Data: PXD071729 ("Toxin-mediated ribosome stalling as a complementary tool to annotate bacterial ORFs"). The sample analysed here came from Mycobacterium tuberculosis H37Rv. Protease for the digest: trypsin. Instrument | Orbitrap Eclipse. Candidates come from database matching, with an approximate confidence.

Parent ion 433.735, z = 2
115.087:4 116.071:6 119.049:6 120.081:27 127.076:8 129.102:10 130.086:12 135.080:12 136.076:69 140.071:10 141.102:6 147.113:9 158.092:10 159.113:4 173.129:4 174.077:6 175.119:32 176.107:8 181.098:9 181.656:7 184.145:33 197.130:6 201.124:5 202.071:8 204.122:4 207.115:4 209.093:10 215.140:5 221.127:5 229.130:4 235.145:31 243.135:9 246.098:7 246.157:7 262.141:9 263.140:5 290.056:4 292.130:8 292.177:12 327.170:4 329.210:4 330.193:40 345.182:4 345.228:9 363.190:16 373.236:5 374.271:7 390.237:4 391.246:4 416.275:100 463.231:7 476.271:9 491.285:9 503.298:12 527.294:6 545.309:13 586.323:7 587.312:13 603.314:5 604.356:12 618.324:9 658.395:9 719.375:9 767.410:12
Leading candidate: VYQLTDK
Confidence: 0.98
Calculated mass: 865.4545 Da; Bond coverage: 5 of 6; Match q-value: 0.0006; Residues whose order the peaks leave open: V1-Y2
Peak annotations: y1-H2O = 129.102; y1-NH3 = 130.086; immonium Y = 136.076; y1 = 147.113; a2 = 235.145; y2 = 262.141; b2 = 263.140; y3-H2O = 345.182; y3 = 363.190; y4 = 476.271; y5-H2O = 586.323; b5-H2O = 587.312